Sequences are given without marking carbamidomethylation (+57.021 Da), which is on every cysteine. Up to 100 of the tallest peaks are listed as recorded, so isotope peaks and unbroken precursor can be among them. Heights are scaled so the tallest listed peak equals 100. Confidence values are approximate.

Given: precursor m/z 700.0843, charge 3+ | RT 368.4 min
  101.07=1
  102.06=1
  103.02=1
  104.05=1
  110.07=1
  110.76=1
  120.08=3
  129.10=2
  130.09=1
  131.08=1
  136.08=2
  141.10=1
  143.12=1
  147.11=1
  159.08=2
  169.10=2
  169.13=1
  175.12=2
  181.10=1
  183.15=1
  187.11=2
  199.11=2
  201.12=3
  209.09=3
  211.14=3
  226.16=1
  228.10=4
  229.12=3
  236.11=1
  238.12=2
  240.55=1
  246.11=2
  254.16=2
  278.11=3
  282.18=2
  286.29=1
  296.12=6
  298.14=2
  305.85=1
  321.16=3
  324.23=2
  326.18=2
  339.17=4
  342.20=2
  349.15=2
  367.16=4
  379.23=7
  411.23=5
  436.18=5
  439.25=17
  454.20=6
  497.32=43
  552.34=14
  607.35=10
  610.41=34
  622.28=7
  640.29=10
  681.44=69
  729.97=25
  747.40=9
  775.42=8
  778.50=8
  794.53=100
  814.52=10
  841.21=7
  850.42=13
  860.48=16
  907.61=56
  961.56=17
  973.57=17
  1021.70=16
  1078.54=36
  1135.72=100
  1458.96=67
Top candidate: EPSASPAPLIDLLLAIPRPK
Probability: 0.99
Other possibilities: -
Modifications: none
Chemical formula: C97H164N24O27
Monoisotopic mass: 2097.2198 Da
Species: Toxoplasma gondii
Neutral mass: 2097.231 Da
Peaks accounted for:
147.11: y1
497.32: y4
610.41: y5
681.44: y6
794.53: y7
907.61: y8
1135.72: y10
729.97: y13 2+
640.29: b7
1078.54: b11
129.10: y1-H2O
130.09: y1-NH3
226.16: y2-H2O
209.09: b2-H2O
296.12: b3-H2O
367.16: b4-H2O
454.20: b5-H2O
622.28: b7-H2O
102.06: a1
199.11: a2
131.08: SA-CO internal
141.10: PA-CO internal
159.08: SA internal
169.10: PA internal
183.15: PL-CO internal
201.12: ID-CO internal
211.14: PL internal
228.10: SAS-H2O internal
229.12: ID internal
246.11: SAS internal
254.16: PR internal
282.18: APL internal
324.23: PLI internal
342.20: LID internal
379.23: PAPL internal
439.25: PLID internal
552.34: PLIDL internal
607.35: PAPLID internal

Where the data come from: Organisms in this study: Homo sapiens and Toxoplasma gondii RH. Protease for the digest: trypsin. What were the spectra measured on? Q Exactive HF.